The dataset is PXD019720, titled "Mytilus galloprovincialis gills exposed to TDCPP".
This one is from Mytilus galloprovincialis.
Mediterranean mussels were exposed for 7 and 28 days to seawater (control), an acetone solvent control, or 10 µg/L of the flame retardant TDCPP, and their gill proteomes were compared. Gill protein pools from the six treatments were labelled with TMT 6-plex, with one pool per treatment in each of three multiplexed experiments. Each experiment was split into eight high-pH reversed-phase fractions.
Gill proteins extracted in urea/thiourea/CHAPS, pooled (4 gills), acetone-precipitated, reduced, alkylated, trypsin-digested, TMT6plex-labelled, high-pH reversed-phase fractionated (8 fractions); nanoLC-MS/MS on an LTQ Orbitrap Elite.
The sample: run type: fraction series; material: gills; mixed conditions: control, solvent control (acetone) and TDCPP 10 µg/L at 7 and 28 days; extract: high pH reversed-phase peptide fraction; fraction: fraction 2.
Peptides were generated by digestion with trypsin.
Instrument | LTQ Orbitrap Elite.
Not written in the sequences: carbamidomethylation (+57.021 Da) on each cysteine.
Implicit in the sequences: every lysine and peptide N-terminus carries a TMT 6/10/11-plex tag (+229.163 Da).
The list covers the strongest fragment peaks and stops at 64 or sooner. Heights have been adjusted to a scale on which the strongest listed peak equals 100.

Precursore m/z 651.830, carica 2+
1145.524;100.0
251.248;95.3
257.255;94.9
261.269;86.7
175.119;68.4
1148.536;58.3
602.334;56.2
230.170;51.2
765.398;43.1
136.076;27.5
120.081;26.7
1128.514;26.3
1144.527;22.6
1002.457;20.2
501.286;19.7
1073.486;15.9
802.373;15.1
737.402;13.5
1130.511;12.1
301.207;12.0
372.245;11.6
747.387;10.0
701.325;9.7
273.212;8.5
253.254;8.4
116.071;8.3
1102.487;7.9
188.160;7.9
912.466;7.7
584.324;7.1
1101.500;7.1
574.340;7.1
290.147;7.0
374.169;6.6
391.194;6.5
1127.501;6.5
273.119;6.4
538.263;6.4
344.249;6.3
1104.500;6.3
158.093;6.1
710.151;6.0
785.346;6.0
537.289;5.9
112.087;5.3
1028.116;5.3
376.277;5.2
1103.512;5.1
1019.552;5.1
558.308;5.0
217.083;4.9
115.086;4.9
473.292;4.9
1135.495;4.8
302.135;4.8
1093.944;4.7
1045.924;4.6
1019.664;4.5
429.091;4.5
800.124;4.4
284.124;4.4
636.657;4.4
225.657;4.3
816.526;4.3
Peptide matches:
1) AAETYFTDR (prob. 0.99)
Mods: only the fixed ones
Molecular formula: C55[13C]4H88N13[15N]O19
Monoisotopic mass: 1301.6455 Da
Observed mass: 1301.645 Da
Assigned peaks:
- immonium R-NH3, 112.087
- immonium F, 120.081
- immonium Y, 136.076
- y1-NH3, 158.093
- y1, 175.119
- tag ion, 230.170
- y2-NH3, 273.119
- a1, 273.212
- int. AET-H2O, 284.124
- y2, 290.147
- b1, 301.207
- int. AET, 302.135
- a2, 344.249
- b2, 372.245
- y3-NH3, 374.169
- y3, 391.194
- a3, 473.292
- b3, 501.286
- y4, 538.263
- a4, 574.340
- b4-H2O, 584.324
- b4, 602.334
- y5, 701.325
- a5, 737.402
- b5-H2O, 747.387
- b5, 765.398
- y6-NH3, 785.346
- y6, 802.373
- b6, 912.466
- y8, 1002.457